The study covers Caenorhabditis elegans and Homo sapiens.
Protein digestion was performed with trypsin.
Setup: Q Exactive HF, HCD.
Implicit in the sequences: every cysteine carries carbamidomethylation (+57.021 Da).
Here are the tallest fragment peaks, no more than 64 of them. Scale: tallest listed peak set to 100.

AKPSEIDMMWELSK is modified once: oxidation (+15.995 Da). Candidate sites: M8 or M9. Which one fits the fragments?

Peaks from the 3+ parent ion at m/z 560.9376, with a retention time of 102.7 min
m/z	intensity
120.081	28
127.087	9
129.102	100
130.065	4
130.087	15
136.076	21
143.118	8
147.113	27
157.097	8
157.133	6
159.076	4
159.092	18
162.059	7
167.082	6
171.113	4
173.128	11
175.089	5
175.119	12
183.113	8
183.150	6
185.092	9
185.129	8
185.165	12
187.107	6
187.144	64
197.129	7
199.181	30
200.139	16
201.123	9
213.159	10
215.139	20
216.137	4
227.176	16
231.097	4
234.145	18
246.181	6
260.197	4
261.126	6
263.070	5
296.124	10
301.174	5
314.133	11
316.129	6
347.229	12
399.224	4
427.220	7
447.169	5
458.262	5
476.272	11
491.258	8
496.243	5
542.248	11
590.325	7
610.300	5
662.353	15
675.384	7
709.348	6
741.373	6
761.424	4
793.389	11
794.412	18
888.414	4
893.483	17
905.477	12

It sits on M8: AKPSEIDM[+15.9949]MWELSK. There is a fit between y6 at 793.389 and b8 at 888.414 and M8, and none between y6 at 793.389 and b8 at 888.414 and M9.

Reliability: confident, 98%
Peak annotations: 147.113 is y1, 234.145 is y2, 347.229 is y3, 476.272 is y4, 662.353 is y5, 793.389 is y6, 200.139 is b2, 741.373 is b7, 888.414 is b8, 129.102 is y1-H2O, 130.087 is y1-NH3, 216.137 is y2-H2O, 458.262 is y4-H2O, 183.113 is b2-NH3, 496.243 is b5-NH3, 296.124 is int(PSE-H2O), 314.133 is int(PSE), 427.220 is int(PSEI), 447.169 is int(MWE), 542.248 is int(PSEID), 159.092 is imm. W